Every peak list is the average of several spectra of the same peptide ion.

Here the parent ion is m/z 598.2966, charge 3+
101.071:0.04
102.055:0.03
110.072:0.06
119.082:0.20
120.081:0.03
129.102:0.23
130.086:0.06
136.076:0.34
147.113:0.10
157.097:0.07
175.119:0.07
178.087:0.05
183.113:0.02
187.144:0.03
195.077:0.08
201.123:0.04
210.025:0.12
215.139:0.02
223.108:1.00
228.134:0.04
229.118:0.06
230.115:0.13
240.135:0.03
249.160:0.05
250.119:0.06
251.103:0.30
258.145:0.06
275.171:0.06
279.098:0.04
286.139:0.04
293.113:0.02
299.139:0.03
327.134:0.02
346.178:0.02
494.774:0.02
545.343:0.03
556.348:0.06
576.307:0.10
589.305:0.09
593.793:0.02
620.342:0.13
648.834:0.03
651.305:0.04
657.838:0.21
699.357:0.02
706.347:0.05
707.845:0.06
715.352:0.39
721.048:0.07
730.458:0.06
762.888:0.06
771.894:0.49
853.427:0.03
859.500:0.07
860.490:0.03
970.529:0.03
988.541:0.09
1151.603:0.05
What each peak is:
223.108  a2+
771.894  y12++
715.352  y11++
136.076  imm. Y
251.103  b2+
129.102  y1-H2O+
657.838  y10++
147.113  y1+
576.307  y9++
988.541  y8+
859.500  y7+
730.458  y6+
762.888  y12-H2O++
258.145  y2-H2O+
130.086  y1-NH3+
229.118  ID internal
706.347  y11-H2O++
1151.603  y9+
201.123  ID-CO internal
279.098  DY internal
102.055  imm. E
860.490  y7+ 13C
299.139  YY-CO internal
545.343  y4+
648.834  y10-H2O++
853.427  y13++
970.529  y8-H2O+
293.113  YE internal
346.178  b3-H2O+
327.134  YY internal
494.774  y8++
Peptide: SYIDYYEEGKRLEK (0.99)
Mods: none | Elemental formula: C81H121N19O27 | Calculated monoisotopic mass: 1791.8679 Da | Intensity explained: 70% | Backbone bonds with an ion: 10 of 13 | Residues the ladder does not order: G9-K10, R11-E13

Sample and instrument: The sample was prepared from Escherichia coli. Fragmentation technique: HCD.